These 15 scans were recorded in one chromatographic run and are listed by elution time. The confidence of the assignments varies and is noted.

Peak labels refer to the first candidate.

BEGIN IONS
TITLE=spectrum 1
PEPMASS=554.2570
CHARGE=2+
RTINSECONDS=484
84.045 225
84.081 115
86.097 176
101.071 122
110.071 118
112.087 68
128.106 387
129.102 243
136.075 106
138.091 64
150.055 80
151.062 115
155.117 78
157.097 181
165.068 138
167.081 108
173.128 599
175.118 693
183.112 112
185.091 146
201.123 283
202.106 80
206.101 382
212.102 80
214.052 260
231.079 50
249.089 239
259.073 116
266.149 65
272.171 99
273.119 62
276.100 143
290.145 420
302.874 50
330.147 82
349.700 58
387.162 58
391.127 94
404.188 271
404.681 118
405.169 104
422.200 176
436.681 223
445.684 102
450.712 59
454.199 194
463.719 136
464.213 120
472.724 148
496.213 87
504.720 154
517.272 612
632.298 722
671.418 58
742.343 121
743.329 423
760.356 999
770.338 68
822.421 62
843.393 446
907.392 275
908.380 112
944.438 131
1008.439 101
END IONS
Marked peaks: 175.118: y1+; 290.145: y2+; 404.188: y3+; 517.272: y4+; 632.298: y5+; 760.356: y6+; 907.392: y7+; 454.199: y7++; 1008.439: y8+; 504.720: y8++; 201.123: b2+; 273.119: y2-NH3+; 387.162: y3-NH3+; 743.329: y6-NH3+; 843.393: y7-CH4SO+; 422.200: y7-CH4SO++; 445.684: y7-NH3++; 944.438: y8-CH4SO+; 472.724: y8-CH4SO++; 496.213: y8-NH3++; 183.112: b2-H2O+; 330.147: b3-H2O+; 173.128: a2+; 231.079: int TM[+15.9949]-H2O; 249.089: int TM[+15.9949]; 276.100: int M[+15.9949]Q; 391.127: int M[+15.9949]QN[+0.9840]; 84.045: imm. Q-NH3; 86.097: imm. L/I; 101.071: imm. Q; 112.087: imm. R-NH3
Proposed peptide: VTM[+15.9949]QN[+0.9840]LNN[+0.9840]R - 0.95
Modifications: oxidation on M3, deamidation on N5 and deamidation on N8; Backbone bonds with an ion: 8 of 8

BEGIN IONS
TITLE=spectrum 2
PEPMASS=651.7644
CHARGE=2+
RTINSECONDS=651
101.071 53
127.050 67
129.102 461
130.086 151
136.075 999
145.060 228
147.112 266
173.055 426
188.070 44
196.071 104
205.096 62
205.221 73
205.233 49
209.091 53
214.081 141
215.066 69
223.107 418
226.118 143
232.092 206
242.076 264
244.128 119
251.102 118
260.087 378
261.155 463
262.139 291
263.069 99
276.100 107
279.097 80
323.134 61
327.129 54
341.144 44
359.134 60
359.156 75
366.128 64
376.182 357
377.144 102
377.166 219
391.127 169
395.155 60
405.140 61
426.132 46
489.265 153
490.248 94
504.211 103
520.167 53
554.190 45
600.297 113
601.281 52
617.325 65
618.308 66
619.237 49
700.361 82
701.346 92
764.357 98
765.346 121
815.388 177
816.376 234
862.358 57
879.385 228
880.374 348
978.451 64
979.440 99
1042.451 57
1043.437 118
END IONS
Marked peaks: 147.112: y1+; 262.139: y2+; 377.166: y3+; 490.248: y4+; 618.308: y5+; 765.346: y6+; 880.374: y7+; 1043.437: y8+; 173.055: b2+; 260.087: b3+; 129.102: y1-H2O+; 130.086: y1-NH3+; 244.128: y2-H2O+; 359.156: y3-H2O+; 600.297: y5-H2O+; 601.281: y5-NH3+; 701.346: y6-CH4SO+; 816.376: y7-CH4SO+; 862.358: y7-H2O+; 979.440: y8-CH4SO+; 242.076: b3-H2O+; 405.140: b4-H2O+; 520.167: b5-H2O+; 145.060: a2+; 232.092: a3+; 223.107: int SY-CO; 251.102: int SY; 263.069: int DM[+15.9949]; 276.100: int M[+15.9949]Q; 279.097: int YD; 366.128: int SYD; 391.127: int DM[+15.9949]Q; 426.132: int YDM[+15.9949]; 504.211: int DM[+15.9949]QI; 554.190: int YDM[+15.9949]Q; 101.071: imm. Q; 136.075: imm. Y
Proposed peptide: DGSYDM[+15.9949]QIDN[+0.9840]K - 0.35; or DGSYDM[+15.9949]Q[+0.9840]IDNK - 0.35; or DGSYDM[+15.9949]QIDNK selected as M+1 - 0.15

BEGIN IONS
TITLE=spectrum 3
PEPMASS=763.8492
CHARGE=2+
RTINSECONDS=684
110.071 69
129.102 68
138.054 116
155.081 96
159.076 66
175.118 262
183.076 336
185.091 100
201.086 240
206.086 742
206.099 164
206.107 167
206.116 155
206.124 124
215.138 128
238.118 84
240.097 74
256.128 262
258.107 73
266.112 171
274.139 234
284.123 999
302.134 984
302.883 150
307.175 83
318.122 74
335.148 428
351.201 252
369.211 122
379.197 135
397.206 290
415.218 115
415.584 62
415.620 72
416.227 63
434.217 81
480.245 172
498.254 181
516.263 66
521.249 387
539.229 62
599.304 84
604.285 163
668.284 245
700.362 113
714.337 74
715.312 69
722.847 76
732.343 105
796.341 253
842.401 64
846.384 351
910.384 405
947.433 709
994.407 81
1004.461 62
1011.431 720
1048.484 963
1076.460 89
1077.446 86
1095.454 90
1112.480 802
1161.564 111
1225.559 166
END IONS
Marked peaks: 175.118: y1+; 335.148: y2+; 434.217: y3+; 521.249: y4+; 668.284: y5+; 796.341: y6+; 910.384: y7+; 1011.431: y8+; 1112.480: y9+; 1225.559: y10+; 201.086: b2+; 302.134: b3+; 415.218: b4+; 516.263: b5+; 318.122: y2-NH3+; 732.343: y6-CH4SO+; 846.384: y7-CH4SO+; 947.433: y8-CH4SO+; 994.407: y8-NH3+; 1048.484: y9-CH4SO+; 1095.454: y9-NH3+; 1161.564: y10-CH4SO+; 604.285: y10-H2O++; 183.076: b2-H2O+; 284.123: b3-H2O+; 397.206: b4-H2O+; 498.254: b5-H2O+; 599.304: b6-H2O+; 1076.460: b10-NH3+; 274.139: a3+; 159.076: int GT; 215.138: int TL
Proposed peptide: [+42.0106]-TGTLTTNQM[+15.9949]SVC[+57.0215]R - 0.85; or anything else - 0.15
Modifications: acetylation on the N-terminus, oxidation on M9 and carbamidomethylation on C12; Backbone bonds with an ion: 11 of 12

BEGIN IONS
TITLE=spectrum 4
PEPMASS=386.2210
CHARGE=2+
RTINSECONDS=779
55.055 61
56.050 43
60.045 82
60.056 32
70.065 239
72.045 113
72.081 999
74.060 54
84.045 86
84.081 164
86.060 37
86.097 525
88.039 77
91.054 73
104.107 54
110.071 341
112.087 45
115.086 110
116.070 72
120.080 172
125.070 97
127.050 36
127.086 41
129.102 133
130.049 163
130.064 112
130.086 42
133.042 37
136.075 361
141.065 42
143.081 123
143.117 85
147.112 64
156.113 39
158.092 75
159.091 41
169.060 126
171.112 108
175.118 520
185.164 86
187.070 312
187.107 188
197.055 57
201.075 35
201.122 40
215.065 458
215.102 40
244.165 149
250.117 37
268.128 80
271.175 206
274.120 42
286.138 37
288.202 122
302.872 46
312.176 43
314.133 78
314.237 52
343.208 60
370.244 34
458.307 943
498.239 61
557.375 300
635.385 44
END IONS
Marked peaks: 175.118: y1+; 288.202: y2+; 458.307: y4+; 557.375: y5+; 215.065: b2+; 314.133: b3+; 158.092: y1-NH3+; 271.175: y2-NH3+; 370.244: y3-NH3+; 197.055: b2-H2O+; 72.045: a1+; 187.070: a2+; 286.138: a3+; 143.117: int VA-CO; 171.112: int VA; 187.107: int DV-CO; 215.102: int DV; 72.081: imm. V; 86.097: imm. L/I; 88.039: imm. D; 112.087: imm. R-NH3
Proposed peptide: [+42.0106]-GDVAVIR - 0.85; or anything else - 0.15
Modifications: acetylation on the N-terminus; Backbone bonds with an ion: 4 of 6

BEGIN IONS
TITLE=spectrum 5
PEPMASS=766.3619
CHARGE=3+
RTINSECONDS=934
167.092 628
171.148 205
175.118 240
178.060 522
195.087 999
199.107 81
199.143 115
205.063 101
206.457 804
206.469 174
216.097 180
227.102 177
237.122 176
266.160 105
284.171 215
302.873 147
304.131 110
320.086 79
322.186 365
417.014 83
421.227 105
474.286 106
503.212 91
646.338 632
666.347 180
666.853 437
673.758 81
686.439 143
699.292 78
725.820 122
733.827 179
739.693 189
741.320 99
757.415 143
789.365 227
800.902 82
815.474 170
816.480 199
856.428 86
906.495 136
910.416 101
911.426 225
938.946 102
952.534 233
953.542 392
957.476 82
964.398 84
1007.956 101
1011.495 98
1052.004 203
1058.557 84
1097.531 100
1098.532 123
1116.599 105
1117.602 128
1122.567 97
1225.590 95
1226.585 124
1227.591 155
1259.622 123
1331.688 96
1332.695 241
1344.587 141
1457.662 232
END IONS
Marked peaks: 284.171: y2+; 421.227: y3+; 646.338: y5+; 906.495: y7+; 1122.567: y9+; 1259.622: y10+; 800.902: y14++; 1052.004: y18++; 195.087: b2+; 266.160: y2-H2O+; 167.092: a2+; 503.212: int PEFE
Proposed peptide: GHPEFEAGNVHTDFIPQHHK - 0.90
Modifications: none; Backbone bonds with an ion: 8 of 19

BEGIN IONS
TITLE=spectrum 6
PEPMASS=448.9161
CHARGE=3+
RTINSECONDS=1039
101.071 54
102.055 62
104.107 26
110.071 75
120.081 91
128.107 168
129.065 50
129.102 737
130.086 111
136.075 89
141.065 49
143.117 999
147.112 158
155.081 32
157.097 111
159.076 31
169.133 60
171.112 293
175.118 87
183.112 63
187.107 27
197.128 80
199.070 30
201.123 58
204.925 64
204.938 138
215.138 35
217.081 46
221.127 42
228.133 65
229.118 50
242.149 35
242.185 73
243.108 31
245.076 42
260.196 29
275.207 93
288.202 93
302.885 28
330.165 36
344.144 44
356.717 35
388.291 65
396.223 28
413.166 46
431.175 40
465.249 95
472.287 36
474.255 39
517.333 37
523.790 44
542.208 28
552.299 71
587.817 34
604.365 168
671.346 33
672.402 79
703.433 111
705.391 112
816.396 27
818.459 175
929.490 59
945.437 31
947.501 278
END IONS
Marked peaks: 147.112: y1+; 275.207: y2+; 388.291: y3+; 517.333: y4+; 604.365: y5+; 703.433: y6+; 818.459: y7+; 947.501: y8+; 474.255: y8++; 523.790: y9++; 552.299: y10++; 587.817: y11++; 171.112: b2+; 242.149: b3+; 129.102: y1-H2O+; 130.086: y1-NH3+; 929.490: y8-H2O+; 465.249: y8-H2O++; 143.117: a2+; 101.071: int AG-CO; 129.065: int AG; 157.097: int GV; 187.107: int VS; 199.070: int SE-H2O; 201.123: int VE-CO; 217.081: int SE; 228.133: int AGV; 229.118: int VE; 242.185: int LK; 245.076: int EN[+0.9840]; 330.165: int SEL; 344.144: int VEN[+0.9840]; 431.175: int EN[+0.9840]VS; 102.055: imm. E
Proposed peptide: GLAGVEN[+0.9840]VSELKK - 0.99
Modifications: deamidation on N7; Backbone bonds with an ion: 11 of 12

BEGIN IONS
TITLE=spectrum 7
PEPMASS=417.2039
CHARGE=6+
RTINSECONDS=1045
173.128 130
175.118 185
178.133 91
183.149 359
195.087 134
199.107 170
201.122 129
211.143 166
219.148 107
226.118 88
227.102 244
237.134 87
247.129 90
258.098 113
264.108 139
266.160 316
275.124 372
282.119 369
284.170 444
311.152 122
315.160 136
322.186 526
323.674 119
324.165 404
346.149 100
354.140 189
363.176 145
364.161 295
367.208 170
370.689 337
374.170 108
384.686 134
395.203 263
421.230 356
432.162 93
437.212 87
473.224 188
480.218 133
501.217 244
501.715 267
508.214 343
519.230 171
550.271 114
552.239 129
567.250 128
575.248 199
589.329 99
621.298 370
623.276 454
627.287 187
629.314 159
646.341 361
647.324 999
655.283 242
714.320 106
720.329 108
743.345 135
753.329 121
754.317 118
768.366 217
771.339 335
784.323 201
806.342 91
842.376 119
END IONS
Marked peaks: 284.170: y2+; 421.230: y3+; 550.271: y4+; 647.324: y5+; 324.165: y5++; 201.122: b2+; 395.203: b4+; 621.298: b6+; 311.152: b6++; 768.366: b7+; 384.686: b7++; 266.160: y2-H2O+; 173.128: a2+; 367.208: a4+; 264.108: int SGH-H2O; 282.119: int SGH; 346.149: int HPE-H2O; 354.140: int HTD; 364.161: int HPE; 374.170: int PEF; 501.217: int PQ[+0.9840]HH
Proposed peptide: LSGHPEFEAGNVHTDFIPQ[+0.9840]HHK - 0.70; or LSGHPEFEAGNVHTDFIPQHHK selected as M+1 - 0.10; or LSGHPEFEAGN[+0.9840]VHTDFIPQHHK - 0.05

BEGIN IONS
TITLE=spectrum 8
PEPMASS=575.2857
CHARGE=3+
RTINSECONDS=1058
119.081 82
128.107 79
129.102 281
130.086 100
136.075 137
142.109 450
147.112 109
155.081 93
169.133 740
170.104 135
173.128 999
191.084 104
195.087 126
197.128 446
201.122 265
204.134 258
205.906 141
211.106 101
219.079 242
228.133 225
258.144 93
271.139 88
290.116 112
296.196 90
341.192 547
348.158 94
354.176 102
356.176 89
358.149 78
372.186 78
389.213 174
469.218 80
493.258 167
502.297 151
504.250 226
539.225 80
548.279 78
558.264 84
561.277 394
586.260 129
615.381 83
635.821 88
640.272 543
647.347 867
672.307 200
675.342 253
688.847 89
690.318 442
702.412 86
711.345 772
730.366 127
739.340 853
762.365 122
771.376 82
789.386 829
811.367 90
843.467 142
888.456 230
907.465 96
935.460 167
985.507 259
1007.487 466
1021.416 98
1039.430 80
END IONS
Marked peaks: no ion series assigned
Proposed peptide: no peptide assigned

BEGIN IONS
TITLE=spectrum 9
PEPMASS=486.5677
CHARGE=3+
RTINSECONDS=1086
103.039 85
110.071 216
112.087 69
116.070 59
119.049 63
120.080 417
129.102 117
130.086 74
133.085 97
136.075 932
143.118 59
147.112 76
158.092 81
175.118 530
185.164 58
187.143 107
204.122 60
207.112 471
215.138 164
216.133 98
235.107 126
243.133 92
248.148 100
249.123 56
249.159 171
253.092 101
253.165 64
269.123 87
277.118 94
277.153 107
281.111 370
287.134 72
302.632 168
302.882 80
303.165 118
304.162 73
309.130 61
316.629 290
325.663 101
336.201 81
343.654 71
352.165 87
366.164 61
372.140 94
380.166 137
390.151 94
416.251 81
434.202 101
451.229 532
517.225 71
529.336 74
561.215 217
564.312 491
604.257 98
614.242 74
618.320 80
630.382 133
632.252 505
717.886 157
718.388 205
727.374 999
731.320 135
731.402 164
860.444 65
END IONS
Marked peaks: 175.118: y1+; 304.162: y2+; 451.229: y3+; 564.312: y4+; 727.374: y5+; 253.092: b2+; 390.151: b3+; 561.215: b5+; 281.111: b5++; 632.252: b6+; 316.629: b6++; 731.320: b7+; 366.164: b7++; 158.092: y1-NH3+; 287.134: y2-NH3+; 434.202: y3-NH3+; 372.140: b3-H2O+; 614.242: b6-H2O+; 604.257: a6+; 249.123: int FE-CO; 249.159: int YL-CO; 277.118: int FE; 277.153: int YL; 309.130: int HGN; 380.166: int HGNA; 110.071: imm. H; 112.087: imm. R-NH3; 120.080: imm. F; 136.075: imm. Y
Proposed peptide: DHHGNAVYLFER - 0.99
Modifications: none; Backbone bonds with an ion: 9 of 11

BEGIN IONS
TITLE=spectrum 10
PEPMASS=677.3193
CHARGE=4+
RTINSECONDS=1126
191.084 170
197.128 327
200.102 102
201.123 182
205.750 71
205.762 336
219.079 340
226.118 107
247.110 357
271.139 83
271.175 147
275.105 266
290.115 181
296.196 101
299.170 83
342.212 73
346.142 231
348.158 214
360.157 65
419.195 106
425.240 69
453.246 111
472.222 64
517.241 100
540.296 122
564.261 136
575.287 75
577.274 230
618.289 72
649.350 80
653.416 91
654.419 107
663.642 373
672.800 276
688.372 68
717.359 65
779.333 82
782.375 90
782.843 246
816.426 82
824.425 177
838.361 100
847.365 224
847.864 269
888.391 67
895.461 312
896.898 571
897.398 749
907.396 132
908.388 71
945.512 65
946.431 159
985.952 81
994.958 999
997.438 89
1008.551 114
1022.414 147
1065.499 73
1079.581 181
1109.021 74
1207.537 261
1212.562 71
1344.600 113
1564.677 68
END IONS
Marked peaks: 577.274: y4+; 779.333: y6+; 907.396: y7+; 1022.414: y8+; 1207.537: y10+; 1344.600: y11+; 672.800: y11++; 1564.677: y13+; 782.843: y13++; 847.365: y14++; 896.898: y15++; 946.431: y16++; 994.958: y17++; 663.642: y17+++; 201.123: b2+; 348.158: b3+; 419.195: b4+; 618.289: b7+; 717.359: b8+; 271.175: y2-NH3+; 838.361: y14-H2O++; 888.391: y15-NH3++; 985.952: y17-H2O++; 472.222: b5-H2O+; 895.461: b10-H2O+; 191.084: int M[+15.9949]A-CO; 197.128: int VP; 200.102: int AAG; 219.079: int M[+15.9949]A; 271.139: int AAAG; 290.115: int M[+15.9949]AA; 296.196: int VPV; 299.170: int AAGV; 425.240: int PVVE; 847.864: y14++ isotope; 897.398: y15++ isotope
Proposed peptide: SIM[+15.9949]AAAGVPVVEGYHGKDQSDQ[+0.9840]C[+57.0215]LR selected as M+1 - 0.90
Modifications: oxidation on M3, deamidation on Q22 and carbamidomethylation on C23; Backbone bonds with an ion: 15 of 24

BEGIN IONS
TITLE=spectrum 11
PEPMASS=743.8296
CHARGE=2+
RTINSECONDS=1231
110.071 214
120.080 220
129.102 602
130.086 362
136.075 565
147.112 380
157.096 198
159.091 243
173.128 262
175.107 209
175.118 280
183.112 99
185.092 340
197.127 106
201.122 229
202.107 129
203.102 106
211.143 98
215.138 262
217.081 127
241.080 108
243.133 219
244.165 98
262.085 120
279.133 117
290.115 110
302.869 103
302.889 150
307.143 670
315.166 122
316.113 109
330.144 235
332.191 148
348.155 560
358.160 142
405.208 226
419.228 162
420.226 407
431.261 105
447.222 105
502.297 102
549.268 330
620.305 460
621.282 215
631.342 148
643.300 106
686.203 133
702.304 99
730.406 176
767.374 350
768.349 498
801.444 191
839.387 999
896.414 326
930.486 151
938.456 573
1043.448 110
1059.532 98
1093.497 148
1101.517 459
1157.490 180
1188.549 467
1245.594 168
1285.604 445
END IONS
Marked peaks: 147.112: y1+; 307.143: y2+; 420.226: y3+; 549.268: y4+; 620.305: y5+; 767.374: y6+; 896.414: y7+; 1043.448: y8+; 1157.490: y9+; 201.122: b2+; 129.102: y1-H2O+; 130.086: y1-NH3+; 290.115: y2-NH3+; 1093.497: y9-CH4SO+; 183.112: b2-H2O+; 173.128: a2+; 330.144: int EFA-H2O; 348.155: int EFA; 120.080: imm. F
Proposed peptide: LSENM[+15.9949]EFAELC[+57.0215]K - 0.99
Modifications: oxidation on M5 and carbamidomethylation on C11; Backbone bonds with an ion: 10 of 11

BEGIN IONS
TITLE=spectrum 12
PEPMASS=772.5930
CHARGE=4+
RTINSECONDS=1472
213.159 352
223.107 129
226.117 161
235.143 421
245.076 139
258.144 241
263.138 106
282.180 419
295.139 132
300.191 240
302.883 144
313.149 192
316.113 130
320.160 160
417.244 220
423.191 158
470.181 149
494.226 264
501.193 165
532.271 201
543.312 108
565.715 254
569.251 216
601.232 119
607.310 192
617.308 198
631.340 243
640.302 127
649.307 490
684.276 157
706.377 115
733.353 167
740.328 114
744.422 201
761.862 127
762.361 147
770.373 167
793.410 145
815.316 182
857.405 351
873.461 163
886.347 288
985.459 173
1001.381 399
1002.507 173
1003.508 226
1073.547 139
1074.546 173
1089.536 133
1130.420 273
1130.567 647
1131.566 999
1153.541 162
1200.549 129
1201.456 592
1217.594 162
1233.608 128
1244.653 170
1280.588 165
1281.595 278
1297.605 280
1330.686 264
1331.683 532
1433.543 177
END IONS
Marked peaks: 423.191: y3+; 494.226: y4+; 607.310: y5+; 770.373: y6+; 857.405: y7+; 985.459: y8+; 1200.549: y10+; 1297.605: y11+; 649.307: y11++; 733.353: y13++; 761.862: y14++; 470.181: b4+; 569.251: b5+; 684.276: b6+; 815.316: b7+; 886.347: b8+; 1001.381: b9+; 501.193: b9++; 1130.420: b10+; 565.715: b10++; 1201.456: b11+; 601.232: b11++; 258.144: y2-H2O+; 543.312: y5-CH4SO+; 706.377: y6-CH4SO+; 793.410: y7-CH4SO+; 1233.608: y11-CH4SO+; 1280.588: y11-NH3+; 617.308: y11-CH4SO++; 640.302: y11-H2O++; 1433.543: b13-H2O+; 226.117: int GPA; 245.076: int DE; 295.139: int PSQ-H2O; 313.149: int PSQ; 316.113: int ADE; 762.361: y14++ isotope; 1281.595: y11-NH3+ isotope
Proposed peptide: NSMHVDMADEAYSIGPAPSQQSYLAM[+15.9949]EK selected as M+1 - 0.99
Modifications: oxidation on M26; Backbone bonds with an ion: 18 of 27

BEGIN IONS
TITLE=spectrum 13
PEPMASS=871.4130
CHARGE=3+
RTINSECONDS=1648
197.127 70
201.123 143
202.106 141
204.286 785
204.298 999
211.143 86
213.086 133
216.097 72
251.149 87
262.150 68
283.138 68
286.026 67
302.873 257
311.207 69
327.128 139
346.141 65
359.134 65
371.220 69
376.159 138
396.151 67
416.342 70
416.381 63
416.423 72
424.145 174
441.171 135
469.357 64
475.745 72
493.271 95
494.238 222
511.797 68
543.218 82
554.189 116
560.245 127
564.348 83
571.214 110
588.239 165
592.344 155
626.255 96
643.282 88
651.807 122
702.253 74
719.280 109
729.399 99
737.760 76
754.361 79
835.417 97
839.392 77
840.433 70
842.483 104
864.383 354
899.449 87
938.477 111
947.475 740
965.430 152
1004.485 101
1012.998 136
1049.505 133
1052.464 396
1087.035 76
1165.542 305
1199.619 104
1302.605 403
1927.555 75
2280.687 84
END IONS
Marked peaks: 494.238: y4+; 864.383: y8+; 965.430: y9+; 1052.464: y10+; 1165.542: y11+; 1302.605: y12+; 651.807: y12++; 947.475: y19++; 1012.998: y20++; 213.086: b2+; 327.128: b3+; 441.171: b4+; 588.239: b5+; 719.280: b6+; 938.477: y19-H2O++; 1004.485: y20-NH3++; 424.145: b4-NH3+; 571.214: b5-NH3+; 702.253: b6-NH3+; 560.245: a5+; 201.123: int LS; 211.143: int PL; 251.149: int HL; 283.138: int PGAG; 376.159: int NNF; 493.271: int PGAGPL
Proposed peptide: PDNNFMPGAGPLVHLSTPSADMSTR - 0.90
Modifications: none; Backbone bonds with an ion: 11 of 24

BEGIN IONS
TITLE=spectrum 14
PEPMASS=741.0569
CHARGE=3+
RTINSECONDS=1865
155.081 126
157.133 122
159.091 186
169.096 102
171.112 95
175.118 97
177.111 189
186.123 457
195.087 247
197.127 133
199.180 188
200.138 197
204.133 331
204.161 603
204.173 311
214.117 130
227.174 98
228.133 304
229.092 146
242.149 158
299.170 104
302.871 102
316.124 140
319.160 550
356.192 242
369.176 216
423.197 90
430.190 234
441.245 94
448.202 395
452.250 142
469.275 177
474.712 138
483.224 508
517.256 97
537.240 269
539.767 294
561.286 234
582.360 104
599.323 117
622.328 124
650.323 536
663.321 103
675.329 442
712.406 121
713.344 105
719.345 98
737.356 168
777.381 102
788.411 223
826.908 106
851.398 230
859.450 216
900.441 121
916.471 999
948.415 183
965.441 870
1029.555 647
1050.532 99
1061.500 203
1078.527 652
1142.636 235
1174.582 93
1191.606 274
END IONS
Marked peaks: 204.133: y2+; 319.160: y3+; 448.202: y4+; 561.286: y5+; 675.329: y6+; 788.411: y7+; 859.450: y8+; 916.471: y9+; 1029.555: y10+; 1142.636: y11+; 195.087: b2+; 423.197: b4+; 537.240: b5+; 650.323: b6+; 737.356: b7+; 851.398: b8+; 965.441: b9+; 483.224: b9++; 1078.527: b10+; 539.767: b10++; 1191.606: b11+; 186.123: y2-H2O+; 430.190: y4-H2O+; 719.345: b7-H2O+; 948.415: b9-NH3+; 474.712: b9-NH3++; 1061.500: b10-NH3+; 1174.582: b11-NH3+; 622.328: a6+; 1050.532: a10+; 171.112: int IG; 199.180: int LL-CO; 200.138: int NI-CO; 227.174: int LL; 228.133: int NI; 229.092: int NN; 242.149: int IGA; 299.170: int AIN; 316.124: int SNN; 356.192: int GAIN
Proposed peptide: GHLDNISNNLLIGAINIEN[+0.9840]GK selected as M+1 - 0.90
Modifications: deamidation on N19; Backbone bonds with an ion: 17 of 20

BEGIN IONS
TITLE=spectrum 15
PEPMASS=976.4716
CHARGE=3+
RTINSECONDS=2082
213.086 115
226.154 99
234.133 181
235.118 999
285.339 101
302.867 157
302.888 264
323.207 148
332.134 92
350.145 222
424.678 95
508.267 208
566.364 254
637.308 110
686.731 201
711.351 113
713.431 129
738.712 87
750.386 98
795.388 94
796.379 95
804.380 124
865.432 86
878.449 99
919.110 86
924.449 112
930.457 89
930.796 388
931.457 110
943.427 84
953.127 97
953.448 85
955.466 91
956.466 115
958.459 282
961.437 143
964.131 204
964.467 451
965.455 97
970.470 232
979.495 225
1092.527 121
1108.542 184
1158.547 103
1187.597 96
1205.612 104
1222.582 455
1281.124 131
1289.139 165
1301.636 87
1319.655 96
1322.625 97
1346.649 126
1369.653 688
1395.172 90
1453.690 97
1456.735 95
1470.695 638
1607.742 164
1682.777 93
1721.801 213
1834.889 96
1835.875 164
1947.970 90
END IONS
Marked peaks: 508.267: y3+; 637.308: y4+; 750.386: y5+; 878.449: y6+; 979.495: y7+; 1108.542: y8+; 1222.582: y9+; 1369.653: y10+; 1470.695: y11+; 1607.742: y12+; 804.380: y12++; 1721.801: y13+; 1834.889: y14+; 1947.970: y15+; 1289.139: y21++; 1346.649: y22++; 1395.172: y23++; 930.457: y23+++; 235.118: b2+; 350.145: b3+; 1092.527: b10+; 1205.612: b11+; 1319.655: b12+; 332.134: b3-H2O+; 424.678: b8-H2O++; 961.437: b9-H2O+; 1187.597: b11-H2O+; 1301.636: b12-H2O+; 965.455: b17-H2O++; 970.470: precursor-NH3+++; 213.086: int PN[+0.9840]; 930.796: y23+++ isotope
Proposed peptide: HPN[+0.9840]GTQETILLNHTFNETQIEWFR selected as M+1 - 0.90
Modifications: deamidation on N3; Backbone bonds with an ion: 16 of 23

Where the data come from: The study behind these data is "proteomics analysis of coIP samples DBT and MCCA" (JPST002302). The sample under study is from Mus musculus. Experimental condition: genotype: wild type; treatment: anti-MCCA antibody pull-down. Proteins were proteolysed with trypsin. MS/MS on Q Exactive, fragmentation by HCD.